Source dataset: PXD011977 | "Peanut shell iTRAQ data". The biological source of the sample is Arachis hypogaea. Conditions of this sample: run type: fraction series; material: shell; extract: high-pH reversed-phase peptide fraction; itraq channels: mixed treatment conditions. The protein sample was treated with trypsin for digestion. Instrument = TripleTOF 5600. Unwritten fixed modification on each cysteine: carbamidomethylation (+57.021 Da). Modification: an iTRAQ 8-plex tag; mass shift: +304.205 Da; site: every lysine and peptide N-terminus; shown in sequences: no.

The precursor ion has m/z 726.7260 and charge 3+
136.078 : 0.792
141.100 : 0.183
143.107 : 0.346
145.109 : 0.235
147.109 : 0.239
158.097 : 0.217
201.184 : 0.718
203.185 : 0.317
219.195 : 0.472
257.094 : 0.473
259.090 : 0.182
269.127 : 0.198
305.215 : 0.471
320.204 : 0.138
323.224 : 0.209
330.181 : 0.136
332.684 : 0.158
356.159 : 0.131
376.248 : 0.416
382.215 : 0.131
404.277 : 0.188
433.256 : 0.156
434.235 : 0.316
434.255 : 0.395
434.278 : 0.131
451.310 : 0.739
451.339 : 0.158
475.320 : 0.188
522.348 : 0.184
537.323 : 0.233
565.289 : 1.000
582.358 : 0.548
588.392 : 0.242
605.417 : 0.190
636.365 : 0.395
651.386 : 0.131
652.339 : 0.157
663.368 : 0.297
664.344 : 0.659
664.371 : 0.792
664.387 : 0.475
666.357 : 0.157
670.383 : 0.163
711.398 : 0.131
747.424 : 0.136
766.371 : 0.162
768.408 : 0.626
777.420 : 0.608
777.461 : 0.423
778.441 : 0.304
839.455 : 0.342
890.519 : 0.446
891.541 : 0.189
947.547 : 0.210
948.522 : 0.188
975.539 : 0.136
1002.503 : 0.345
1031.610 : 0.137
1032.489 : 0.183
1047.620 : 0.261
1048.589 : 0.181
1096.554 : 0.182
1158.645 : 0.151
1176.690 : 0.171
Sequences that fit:
1) EMVILGTQYAGEMK, probability 99%
PTMs: only the fixed ones | Monoisotopic mass: 2177.1686 Da | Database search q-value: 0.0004 | Measured neutral mass: 2177.156 Da
Labelled peaks: {"136.078": "imm. Y", "434.255": "b1", "451.310": "y1", "565.289": "b2", "582.358": "y2", "636.365": "a3", "664.371": "b3", "711.398": "y3", "768.408": "y4", "777.461": "b4", "839.455": "y5", "890.519": "b5", "947.547": "b6", "1002.503": "y6", "1048.589": "b7", "1158.645": "b8-H2O"}